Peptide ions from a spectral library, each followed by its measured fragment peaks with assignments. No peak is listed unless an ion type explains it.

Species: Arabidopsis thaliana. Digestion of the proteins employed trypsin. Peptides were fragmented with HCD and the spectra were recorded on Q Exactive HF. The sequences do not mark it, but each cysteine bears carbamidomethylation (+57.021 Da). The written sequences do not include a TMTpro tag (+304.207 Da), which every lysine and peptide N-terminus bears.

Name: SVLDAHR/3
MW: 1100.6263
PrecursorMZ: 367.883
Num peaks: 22
110.072 38 imm(H)
112.087 4 imm(R-17)
156.593 10 y2^2+
158.093 8 y1-17
175.119 46 y1
192.111 5 y3^2+
209.103 10 internal-AH
295.151 8 y2-17
305.214 17 intact tag
312.178 13 y2
324.130 6 internal-DAH
364.252 15 a1
366.189 5 y3-17
383.215 41 y3
392.246 100 b1
463.320 21 a2
473.304 10 b2-18
481.215 5 y4-17
491.315 37 b2
498.242 43 y4
611.326 10 y5
719.425 3 b4
Confidence in the match: 99%